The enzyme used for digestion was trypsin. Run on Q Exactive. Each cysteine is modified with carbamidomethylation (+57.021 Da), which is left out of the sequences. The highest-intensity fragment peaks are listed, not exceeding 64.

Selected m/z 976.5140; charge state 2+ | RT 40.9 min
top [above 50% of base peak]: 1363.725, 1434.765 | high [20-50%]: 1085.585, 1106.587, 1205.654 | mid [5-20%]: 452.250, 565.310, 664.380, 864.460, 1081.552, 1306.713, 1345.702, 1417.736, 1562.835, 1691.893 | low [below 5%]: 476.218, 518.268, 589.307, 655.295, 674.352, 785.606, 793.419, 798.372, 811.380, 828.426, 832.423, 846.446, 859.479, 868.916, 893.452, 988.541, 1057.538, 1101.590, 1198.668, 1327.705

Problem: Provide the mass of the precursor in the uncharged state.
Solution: It comes to 1951.013 Da, via (m/z − 1.00728) × 2.

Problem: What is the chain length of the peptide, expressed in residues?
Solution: Length: 17 residues.

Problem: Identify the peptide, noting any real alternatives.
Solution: LFEQAGTVEIAEVIYNR
Est. probability: 99%

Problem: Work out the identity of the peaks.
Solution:
| m/z | ion |
|---|---|
| 476.218 | int(FEQA) |
| 518.268 | b4 |
| 565.310 | y4 |
| 589.307 | b5 |
| 664.380 | y5 |
| 793.419 | y6 |
| 828.426 | b8-H2O |
| 846.446 | b8 |
| 864.460 | y7 |
| 1106.587 | y9 |
| 1205.654 | y10 |
| 1306.713 | y11 |
| 1345.702 | y12-H2O |
| 1363.725 | y12 |
| 1417.736 | y13-NH3 |
| 1434.765 | y13 |
| 1562.835 | y14 |
| 1691.893 | y15 |

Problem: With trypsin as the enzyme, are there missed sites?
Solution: None.

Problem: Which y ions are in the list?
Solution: y4, y5, y6, y7, y9, y10, y11, y12, y13, y14 and y15.

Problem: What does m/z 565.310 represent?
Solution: The peak at m/z 565.310 belongs to y4, i.e. the last 4 residues (IYNR), charge 1+.